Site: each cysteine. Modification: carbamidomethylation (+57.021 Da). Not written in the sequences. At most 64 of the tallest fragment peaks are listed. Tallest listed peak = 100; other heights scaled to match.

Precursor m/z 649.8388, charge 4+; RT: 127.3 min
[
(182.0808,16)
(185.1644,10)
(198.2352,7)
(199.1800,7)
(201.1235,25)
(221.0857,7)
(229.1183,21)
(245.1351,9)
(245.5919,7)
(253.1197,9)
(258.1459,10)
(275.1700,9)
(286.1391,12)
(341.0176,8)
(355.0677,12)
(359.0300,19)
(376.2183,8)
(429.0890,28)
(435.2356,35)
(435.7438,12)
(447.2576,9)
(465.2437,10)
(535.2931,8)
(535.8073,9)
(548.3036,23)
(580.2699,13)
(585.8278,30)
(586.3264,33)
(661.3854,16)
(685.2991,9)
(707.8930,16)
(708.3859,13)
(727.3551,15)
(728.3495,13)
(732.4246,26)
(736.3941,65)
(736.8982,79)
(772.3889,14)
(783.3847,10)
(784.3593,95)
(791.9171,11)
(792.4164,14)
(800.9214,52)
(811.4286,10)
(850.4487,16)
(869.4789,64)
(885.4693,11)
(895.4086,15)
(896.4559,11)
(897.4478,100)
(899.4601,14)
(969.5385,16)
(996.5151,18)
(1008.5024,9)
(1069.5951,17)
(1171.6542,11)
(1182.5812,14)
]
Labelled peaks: 275.1700 (y2), 376.2183 (y3), 447.2576 (y4), 548.3036 (y5), 661.3854 (y6), 732.4246 (y7), 869.4789 (y8), 1069.5951 (y10), 535.2931 (y10++), 585.8278 (y11++), 707.8930 (y13++), 736.3941 (y14++), 800.9214 (y15++), 850.4487 (y16++), 465.2437 (b4), 783.3847 (b7), 258.1459 (y2-NH3), 791.9171 (y15-H2O++), 792.4164 (y15-NH3++), 185.1644 (a2), 286.1391 (internal VEG), 586.3264 (y11++ iso1), 736.8982 (y14++ iso1)
Best hit: VIHDNFGNVEGLMTTVHAITATQK
Conf.: favoured
Also possible: VIHDNFGIVEGLMTTVHAITATQK as its M+1 isotope, outside chance
The evidence is split between these peptides.
Precursor neutral mass: 2595.326 Da

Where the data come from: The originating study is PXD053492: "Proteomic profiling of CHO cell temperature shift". This one is from Cricetulus griseus. Recorded for this sample: strain: CHO-K1 (monoclonal antibody producing); material: cells; medium: SFM-II; treatment: 37 °C (no shift). Digestion: trypsin. The peptide ions were fragmented by HCD; the mass spectrometer was Orbitrap Eclipse.